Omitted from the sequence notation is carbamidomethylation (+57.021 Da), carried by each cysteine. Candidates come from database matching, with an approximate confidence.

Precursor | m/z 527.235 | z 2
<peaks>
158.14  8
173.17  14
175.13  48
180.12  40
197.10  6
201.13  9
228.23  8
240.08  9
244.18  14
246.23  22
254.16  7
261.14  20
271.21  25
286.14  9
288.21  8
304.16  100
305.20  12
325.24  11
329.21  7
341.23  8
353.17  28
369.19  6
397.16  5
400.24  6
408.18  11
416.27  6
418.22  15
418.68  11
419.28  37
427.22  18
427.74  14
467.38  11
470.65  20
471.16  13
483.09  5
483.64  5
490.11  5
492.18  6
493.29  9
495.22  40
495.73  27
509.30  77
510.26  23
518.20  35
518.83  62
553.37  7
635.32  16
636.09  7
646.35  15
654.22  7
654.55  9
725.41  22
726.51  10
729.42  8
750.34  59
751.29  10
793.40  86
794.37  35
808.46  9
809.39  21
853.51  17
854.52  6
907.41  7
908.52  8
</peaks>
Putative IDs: {"LM[+15.9949]M[+15.9949]QVDER": "99%"}
Modified residues: oxidation on M2 and oxidation on M3 | Chemical formula: C41H72N12O16S2 | Cleavages seen: 6 of 7 | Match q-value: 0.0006 | Source protein: ABC transporter domain-containing protein (AB1Y20_005507, A0AB34J6F6) | Residues: 836-843 | Organism: Prymnesium parvum | Precursor neutral mass: 1052.455 Da | Residues the ladder does not order: Q4-V5
Identified fragments:
mz,ion
175.13,y1
304.16,y2
419.28,y3
646.35,y5
793.40,y6
397.16,y6++
470.65,y7++
261.14,b2
408.18,b3
635.32,b5
750.34,b6
158.14,y1-NH3
286.14,y2-H2O
751.29,b6 isotope
794.37,y6 isotope

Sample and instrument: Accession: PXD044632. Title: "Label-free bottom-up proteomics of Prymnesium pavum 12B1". The sample under study is from Prymnesium parvum. Experimental condition: strain: 12B1; material: lyophilized cell pellet; extract: tryptic peptides (urea/SDS lysate). The digestion used trypsin. Instrument and fragmentation method: Orbitrap Fusion, CID. Fragment masses are of low resolution, good to about 0.5 m/z.